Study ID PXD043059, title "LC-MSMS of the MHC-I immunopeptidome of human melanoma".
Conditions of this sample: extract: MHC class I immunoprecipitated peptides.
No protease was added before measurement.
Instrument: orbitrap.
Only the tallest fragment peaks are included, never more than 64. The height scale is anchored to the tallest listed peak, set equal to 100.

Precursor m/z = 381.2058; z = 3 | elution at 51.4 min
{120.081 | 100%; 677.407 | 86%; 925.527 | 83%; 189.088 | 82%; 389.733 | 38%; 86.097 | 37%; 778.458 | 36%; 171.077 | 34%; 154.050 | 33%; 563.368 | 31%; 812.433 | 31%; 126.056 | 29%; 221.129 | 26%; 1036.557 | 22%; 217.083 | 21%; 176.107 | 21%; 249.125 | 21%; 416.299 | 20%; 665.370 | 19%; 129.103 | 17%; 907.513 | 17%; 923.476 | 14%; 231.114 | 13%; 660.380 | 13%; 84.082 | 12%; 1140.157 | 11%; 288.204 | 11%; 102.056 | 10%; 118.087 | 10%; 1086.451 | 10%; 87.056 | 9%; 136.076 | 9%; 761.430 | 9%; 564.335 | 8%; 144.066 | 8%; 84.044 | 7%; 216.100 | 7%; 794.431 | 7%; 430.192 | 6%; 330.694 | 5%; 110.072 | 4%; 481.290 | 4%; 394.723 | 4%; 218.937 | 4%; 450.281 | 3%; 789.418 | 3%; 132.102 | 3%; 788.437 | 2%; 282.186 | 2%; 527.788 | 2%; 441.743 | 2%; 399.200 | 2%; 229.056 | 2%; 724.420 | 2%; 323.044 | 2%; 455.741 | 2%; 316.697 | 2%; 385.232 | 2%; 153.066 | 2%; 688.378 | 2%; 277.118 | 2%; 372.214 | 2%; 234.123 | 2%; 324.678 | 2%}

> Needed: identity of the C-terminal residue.
It is leucine or isoleucine (L/I).

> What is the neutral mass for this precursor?
First m/z − 1.00728, then × 3: 1140.596 Da.

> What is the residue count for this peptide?
Number of residues: 9.

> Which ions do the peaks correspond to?
132.10 -> y1, 288.20 -> y2, 416.30 -> y3, 563.37 -> y4, 282.19 -> y4++, 677.41 -> y5, 778.46 -> y6, 389.73 -> y6++, 925.53 -> y7, 527.79 -> y8++, 217.08 -> b2, 660.38 -> y5-NH3, 330.69 -> y5-NH3++, 761.43 -> y6-NH3, 907.51 -> y7-H2O, 1036.56 -> y8-H2O, 189.09 -> a2, 216.10 -> internal TN, 221.13 -> internal FT-CO, 231.11 -> internal FT-H2O, 249.13 -> internal FT, 277.12 -> internal EF, 84.04 -> E-H2O immonium, 84.08 -> K-NH3 immonium, 86.10 -> L/I immonium, 87.06 -> N immonium, 102.06 -> E immonium, 120.08 -> F immonium

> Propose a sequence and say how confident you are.
SEFTNFKRI
How sure: 99%
Competing matches: none

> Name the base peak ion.
Identity of m/z 120.081: F immonium - the immonium ion of phenylalanine.